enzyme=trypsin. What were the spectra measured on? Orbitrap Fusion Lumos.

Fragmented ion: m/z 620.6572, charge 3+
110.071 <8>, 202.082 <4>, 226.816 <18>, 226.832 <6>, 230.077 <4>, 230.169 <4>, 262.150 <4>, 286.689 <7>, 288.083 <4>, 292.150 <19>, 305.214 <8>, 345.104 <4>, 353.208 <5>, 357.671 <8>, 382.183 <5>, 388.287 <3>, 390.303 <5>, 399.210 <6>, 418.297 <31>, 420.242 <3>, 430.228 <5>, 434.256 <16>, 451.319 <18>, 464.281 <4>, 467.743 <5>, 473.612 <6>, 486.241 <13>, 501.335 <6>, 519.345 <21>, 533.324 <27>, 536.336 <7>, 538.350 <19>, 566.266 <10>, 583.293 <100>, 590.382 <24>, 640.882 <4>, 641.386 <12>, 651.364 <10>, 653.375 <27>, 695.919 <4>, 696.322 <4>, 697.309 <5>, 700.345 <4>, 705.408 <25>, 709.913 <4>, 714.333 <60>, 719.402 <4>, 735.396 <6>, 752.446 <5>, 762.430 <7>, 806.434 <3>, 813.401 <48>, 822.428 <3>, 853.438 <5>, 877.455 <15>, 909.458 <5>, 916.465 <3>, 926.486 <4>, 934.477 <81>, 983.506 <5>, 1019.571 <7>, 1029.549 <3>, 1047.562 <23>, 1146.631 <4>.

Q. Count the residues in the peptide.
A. Peptide length = 15 residues.

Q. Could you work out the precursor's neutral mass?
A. 1858.950 Da = 3 × (m/z − 1.00728).

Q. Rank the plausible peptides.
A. {"(+304.21)-ITADGDGLVMPSHSR": "99%"}

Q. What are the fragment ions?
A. {"y(5)+": 583.293, "b(7)+": 934.477, "y(6)+": 714.333, "y(7)+": 813.401, "b(1)+": 418.297, "b(4)+": 705.408, "b(3)+": 590.382, "b(8)+": 1047.562, "b(2)+": 519.345, "y(5)++": 292.150, "b(6)+": 877.455, "y(4)+": 486.241, "y(5)-NH3+": 566.266, "imm(H)": 110.071, "cleaved tag": 305.214, "y(6)++": 357.671, "a(8)+": 1019.571, "b(5)+": 762.430, "y(3)+": 399.210, "b(2)-H2O+": 501.335, "y(9)+": 983.506, "a(1)+": 390.303, "y(3)-NH3+": 382.183, "y(8)-NH3+": 909.458, "y(6)-NH3+": 697.309, "y(8)+": 926.486, "internal DGD": 288.083, "internal GDG": 230.077, "y(2)+": 262.150, "y(6)-H2O+": 696.322, "internal DGDG": 345.104, "b(9)+": 1146.631, "b(7)-H2O+": 916.465, "b(8)-H2O+": 1029.549}

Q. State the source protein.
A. Putative protease (Bd0449, Q6MQL6), residues 304 to 318.